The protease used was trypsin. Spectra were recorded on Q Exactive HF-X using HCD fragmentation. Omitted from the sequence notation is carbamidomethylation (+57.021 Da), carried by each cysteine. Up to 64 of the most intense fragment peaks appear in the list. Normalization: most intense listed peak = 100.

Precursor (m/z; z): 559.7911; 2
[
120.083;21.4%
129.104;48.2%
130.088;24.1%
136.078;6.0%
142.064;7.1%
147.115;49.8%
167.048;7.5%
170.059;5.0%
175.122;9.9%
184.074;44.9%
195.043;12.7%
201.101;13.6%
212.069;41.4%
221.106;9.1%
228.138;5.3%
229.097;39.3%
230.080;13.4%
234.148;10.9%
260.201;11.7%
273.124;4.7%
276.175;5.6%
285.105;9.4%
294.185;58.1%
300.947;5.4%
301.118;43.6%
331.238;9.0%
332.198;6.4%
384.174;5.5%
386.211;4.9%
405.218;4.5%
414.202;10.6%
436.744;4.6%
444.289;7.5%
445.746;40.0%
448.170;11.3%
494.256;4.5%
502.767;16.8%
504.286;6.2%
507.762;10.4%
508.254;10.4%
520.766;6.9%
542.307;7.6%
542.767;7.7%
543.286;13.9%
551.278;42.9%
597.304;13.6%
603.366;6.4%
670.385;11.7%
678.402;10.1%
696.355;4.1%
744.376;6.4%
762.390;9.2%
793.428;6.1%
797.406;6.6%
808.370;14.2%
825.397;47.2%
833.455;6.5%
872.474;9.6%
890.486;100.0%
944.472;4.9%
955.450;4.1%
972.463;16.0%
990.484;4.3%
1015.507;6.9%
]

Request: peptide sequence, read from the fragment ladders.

Precursor m/z 559.7911 at 2+ works out to 1117.568 Da neutral mass.

Start at 19.018 (water plus a proton) and follow the y series from the C-terminus:
y1 147.115: +128.097 = K
y2 294.185: +147.070 = F
y(n) 678.402: +384.217 = a stretch of undetermined residues
y(n) 793.428: +115.026 = D
y(n) 890.486: +97.058 = P
Final y -> MH+: 228.09 = a gap that fits M + P, or N + N (order open)

b ladder from the N-terminus, baseline proton = 1.007:
b2 229.097: +228.090 = a gap that fits M + P, or N + N (order open)
b(n) 696.355: +467.258 = a stretch of undetermined residues
b(n) 825.397: +129.042 = E
b(n) 972.463: +147.066 = F
Subtracting water and the last b ion from MH+: 128.10 = K

Across the two ladders, b 696.355 to the complement of y 678.402: 255.17 = a gap that fits R + V (order open)

So far the sequence reads [gap 228.090]PD[gap 255.17]EFK, with masses in place of the unread parts.

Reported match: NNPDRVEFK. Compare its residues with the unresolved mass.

228.090: NN, 228.086 by calculation
255.17: RV, 255.170 by calculation
The peptide's calculated mass is 1117.552 Da.

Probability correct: 0.99
Fragment annotation:
mz,ion
147.115,y1+
294.185,y2+
678.402,y5+
793.428,y6+
890.486,y7+
445.746,y7++
502.767,y8++
229.097,b2+
696.355,b6+
825.397,b7+
972.463,b8+
129.104,y1-H2O+
130.088,y1-NH3+
276.175,y2-H2O+
405.218,y3-H2O+
504.286,y4-H2O+
872.474,y7-H2O+
436.744,y7-H2O++
494.256,y8-NH3++
212.069,b2-NH3+
808.370,b7-NH3+
201.101,a2+
797.406,a7+
944.472,a8+
551.278,parent-NH3++
597.304,internal PDRVE
744.376,internal PDRVEF
120.083,imm(F)